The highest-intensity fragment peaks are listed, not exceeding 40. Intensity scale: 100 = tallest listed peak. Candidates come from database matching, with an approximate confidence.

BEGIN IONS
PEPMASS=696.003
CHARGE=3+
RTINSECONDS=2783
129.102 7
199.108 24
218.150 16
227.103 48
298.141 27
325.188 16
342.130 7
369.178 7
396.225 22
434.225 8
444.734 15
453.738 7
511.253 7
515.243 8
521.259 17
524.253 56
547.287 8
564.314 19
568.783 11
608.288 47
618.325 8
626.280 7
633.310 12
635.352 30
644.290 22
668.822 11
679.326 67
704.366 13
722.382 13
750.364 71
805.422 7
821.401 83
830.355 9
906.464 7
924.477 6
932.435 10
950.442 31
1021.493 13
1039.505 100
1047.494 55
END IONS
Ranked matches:
1. APLNPAASTTDPEAAASSTDAK, probability 95%
PTMs: none
Monoisotopic mass: 2084.9862 Da
Explained intensity: 89%
Backbone bonds with an ion: 14 of 21
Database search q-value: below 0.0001
Organism: Pisum sativum
Residues the ladder does not order: A1-N4, P5-A6, T19-D20, A21-K22
Annotation:
218.150	y2 +AK
434.225	y4 +TD
521.259	y5 +S
608.288	y6 +S
679.326	y7 +A
750.364	y8 +A
821.401	y9 +A
950.442	y10 +E
1047.494	y11 +P
524.253	y11^2
396.225	b4
564.314	b6 +PA
635.352	b7 +A
722.382	b8 +S
924.477	b10 +TT
1039.505	b11 +D
129.102	y1-18
932.435	y10-18
515.243	y11-18^2
547.287	b6-17
618.325	b7-17
704.366	b8-18
805.422	b9-18
906.464	b10-18
1021.493	b11-18
199.108	int(PE-28)
227.103	int(PE)
298.141	int(PEA)
325.188	int(PLN)
342.130	int(DPE)
369.178	int(PEAA)

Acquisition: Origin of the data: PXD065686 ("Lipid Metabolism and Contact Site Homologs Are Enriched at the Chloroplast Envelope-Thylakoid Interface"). Source species: Lathyrus oleraceus. Experimental condition: material: chloroplast membrane fraction; extract: sucrose gradient membrane fraction, in-gel tryptic digest. Proteins were proteolysed with trypsin. Tandem mass spectra were obtained on Orbitrap Eclipse.